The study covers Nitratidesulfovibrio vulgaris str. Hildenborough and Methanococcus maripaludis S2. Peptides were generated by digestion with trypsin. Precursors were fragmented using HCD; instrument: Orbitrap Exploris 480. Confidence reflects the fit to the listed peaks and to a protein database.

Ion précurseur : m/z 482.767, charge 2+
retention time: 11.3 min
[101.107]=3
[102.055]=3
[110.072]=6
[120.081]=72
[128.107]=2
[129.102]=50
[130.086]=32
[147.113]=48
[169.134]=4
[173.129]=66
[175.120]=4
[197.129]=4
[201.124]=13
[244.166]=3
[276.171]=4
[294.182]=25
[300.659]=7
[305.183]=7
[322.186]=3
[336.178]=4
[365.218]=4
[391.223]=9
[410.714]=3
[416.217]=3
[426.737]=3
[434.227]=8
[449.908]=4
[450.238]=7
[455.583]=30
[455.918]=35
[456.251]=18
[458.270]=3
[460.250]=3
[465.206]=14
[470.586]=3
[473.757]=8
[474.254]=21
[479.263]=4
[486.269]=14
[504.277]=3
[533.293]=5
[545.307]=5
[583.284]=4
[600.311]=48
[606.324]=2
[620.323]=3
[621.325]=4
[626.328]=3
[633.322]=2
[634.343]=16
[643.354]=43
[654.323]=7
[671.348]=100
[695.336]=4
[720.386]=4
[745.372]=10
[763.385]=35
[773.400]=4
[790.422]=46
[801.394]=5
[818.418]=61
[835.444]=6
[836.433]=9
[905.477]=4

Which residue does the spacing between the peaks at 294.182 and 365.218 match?
Gap of 71.036 observed, consistent with residue mass 71.037 for alanine (A).

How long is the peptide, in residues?
8 amino acid residues.

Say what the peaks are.
imm. K 101.107
imm. E 102.055
imm. F 120.081
y1-H2O 129.102
y1-NH3 130.086
y1 147.113
y2-H2O 276.171
y2 294.182
b5^2+ 300.659
b6^2+ 336.178
y3 365.218
a4 458.270
precursor-H2O^2+ 473.757
precursor-NH3^2+ 474.254
y4 479.263
b4 486.269
b5-NH3 583.284
b5 600.311
a6 643.354
b6-NH3 654.323
b6 671.348
y6 695.336
a7 790.422
b7-NH3 801.394
b7 818.418

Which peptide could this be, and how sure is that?
RLSENAFK [99%]
Probably mixed in: SIETVESAK [z=2] - b2 201.124, y3 305.183, y4 434.227, y5 533.293, y6 634.343, y7 763.385